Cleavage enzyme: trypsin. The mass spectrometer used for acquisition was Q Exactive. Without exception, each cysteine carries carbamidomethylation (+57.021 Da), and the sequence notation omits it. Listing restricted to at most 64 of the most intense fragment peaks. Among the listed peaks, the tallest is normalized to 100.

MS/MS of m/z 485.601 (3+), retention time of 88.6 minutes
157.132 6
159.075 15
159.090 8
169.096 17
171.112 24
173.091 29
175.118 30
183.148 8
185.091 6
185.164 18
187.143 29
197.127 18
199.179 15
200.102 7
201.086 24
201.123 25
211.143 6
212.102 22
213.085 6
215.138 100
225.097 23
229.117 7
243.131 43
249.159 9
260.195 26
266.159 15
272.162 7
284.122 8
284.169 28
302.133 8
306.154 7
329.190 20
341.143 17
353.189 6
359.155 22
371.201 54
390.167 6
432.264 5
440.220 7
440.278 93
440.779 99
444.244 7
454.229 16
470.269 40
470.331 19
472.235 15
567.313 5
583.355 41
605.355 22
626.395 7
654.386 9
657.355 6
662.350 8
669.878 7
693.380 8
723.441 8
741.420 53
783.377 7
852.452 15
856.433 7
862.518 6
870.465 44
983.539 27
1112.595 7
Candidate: LGTAEIESALVSHK (confidence 99%)
Elemental formula: C63H107N17O22 | Theoretical neutral mass: 1453.7777 Da | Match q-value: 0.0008 | Observed mass: 1453.781 Da
Ion assignments:
284.17	y2 +HK
371.20	y3 +S
470.27	y4 +V
583.36	y5 +L
654.39	y6 +A
741.42	y7 +S
870.47	y8 +E
983.54	y9 +I
1112.60	y10 +E
171.11	b2 +LG
272.16	b3 +T
472.24	b5 +AE
266.16	y2-H2O
353.19	y3-H2O
852.45	y8-H2O
662.35	y13-H2O++
454.23	b5-H2O
567.31	b6-H2O
783.38	b8-H2O
444.24	a5
284.12	TAE-H2O internal
302.13	TAE internal
359.16	GTAE internal